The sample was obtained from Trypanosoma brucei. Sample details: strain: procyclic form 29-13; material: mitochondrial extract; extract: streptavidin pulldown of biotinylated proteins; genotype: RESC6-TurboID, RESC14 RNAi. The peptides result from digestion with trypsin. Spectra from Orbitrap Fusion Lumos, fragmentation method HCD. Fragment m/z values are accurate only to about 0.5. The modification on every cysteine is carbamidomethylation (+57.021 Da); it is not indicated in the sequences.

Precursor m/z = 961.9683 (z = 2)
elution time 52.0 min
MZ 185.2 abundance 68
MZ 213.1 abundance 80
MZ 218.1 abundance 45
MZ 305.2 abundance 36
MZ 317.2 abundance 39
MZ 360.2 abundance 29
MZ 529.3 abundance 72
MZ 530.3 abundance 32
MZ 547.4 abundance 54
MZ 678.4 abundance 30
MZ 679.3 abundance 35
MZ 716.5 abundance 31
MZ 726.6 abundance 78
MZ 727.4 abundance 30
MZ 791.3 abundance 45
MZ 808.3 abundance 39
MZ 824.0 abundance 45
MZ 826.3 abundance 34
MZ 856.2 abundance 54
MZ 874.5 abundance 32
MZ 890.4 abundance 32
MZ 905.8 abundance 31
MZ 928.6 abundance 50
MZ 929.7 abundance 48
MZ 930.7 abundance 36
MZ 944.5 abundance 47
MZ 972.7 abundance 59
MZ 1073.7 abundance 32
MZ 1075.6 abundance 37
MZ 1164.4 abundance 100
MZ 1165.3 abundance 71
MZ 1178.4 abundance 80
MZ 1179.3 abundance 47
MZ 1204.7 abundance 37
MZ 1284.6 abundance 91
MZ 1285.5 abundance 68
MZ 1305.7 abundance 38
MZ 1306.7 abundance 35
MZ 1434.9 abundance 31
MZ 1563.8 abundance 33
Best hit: IVM(ox)EETEFHLMLESAK (confidence 0.99)
Precursor error: +2.9 ppm
Protein: 3-methylcrotonyl-CoA carboxylase, putative (Tb08.10K10.840, Q57YQ4)
Position in protein: 180-195
Taxon: Trypanosoma brucei
Order not fixed by the main ion series: I1-V2, H9-L10, L12-E13, A15-K16
Fragment assignments:
m/z 185.2: a2
m/z 213.1: b2
m/z 218.1: y2
m/z 305.2: y3
m/z 360.2: b3
m/z 547.4: y5
m/z 678.4: y6
m/z 856.2: y14 2+
m/z 928.6: y8
m/z 1075.6: y9
m/z 1204.7: y10
m/z 1305.7: y11
m/z 1306.7: y11 iso1
m/z 1434.9: y12
m/z 1563.8: y13